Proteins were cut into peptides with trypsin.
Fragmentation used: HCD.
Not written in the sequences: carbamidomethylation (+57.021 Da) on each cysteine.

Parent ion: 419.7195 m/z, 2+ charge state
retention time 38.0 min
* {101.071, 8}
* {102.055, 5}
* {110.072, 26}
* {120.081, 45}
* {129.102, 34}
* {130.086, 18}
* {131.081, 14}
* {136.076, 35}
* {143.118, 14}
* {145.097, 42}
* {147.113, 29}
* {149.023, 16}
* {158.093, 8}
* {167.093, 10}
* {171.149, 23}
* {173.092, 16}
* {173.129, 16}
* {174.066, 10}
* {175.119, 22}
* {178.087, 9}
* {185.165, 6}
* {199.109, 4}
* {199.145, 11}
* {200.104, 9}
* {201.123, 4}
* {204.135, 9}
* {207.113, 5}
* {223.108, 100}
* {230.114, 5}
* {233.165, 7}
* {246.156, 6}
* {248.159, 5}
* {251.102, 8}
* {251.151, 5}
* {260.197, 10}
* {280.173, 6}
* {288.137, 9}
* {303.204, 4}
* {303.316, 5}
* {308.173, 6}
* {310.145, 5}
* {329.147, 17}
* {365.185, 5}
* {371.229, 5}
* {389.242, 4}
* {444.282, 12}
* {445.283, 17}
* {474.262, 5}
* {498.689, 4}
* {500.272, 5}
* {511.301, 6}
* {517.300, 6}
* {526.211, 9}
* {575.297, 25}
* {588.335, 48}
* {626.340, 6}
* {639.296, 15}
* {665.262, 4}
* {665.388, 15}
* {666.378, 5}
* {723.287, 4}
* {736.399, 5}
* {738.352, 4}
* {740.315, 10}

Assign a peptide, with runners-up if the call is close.
1. SYAQELK [0.99]

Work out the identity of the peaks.
Imm-Q = 101.07; Imm-E = 102.06; y1-H2O = 129.10; y1-NH3 = 130.09; Imm-Y = 136.08; y1 = 147.11; a2 = 223.11; b2 = 251.10; y2 = 260.20; AQE internal = 329.15; y3-H2O = 371.23; y3 = 389.24; y4-NH3 = 500.27; y4 = 517.30; y5 = 588.34

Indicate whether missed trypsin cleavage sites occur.
There are none.

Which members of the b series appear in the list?
b2.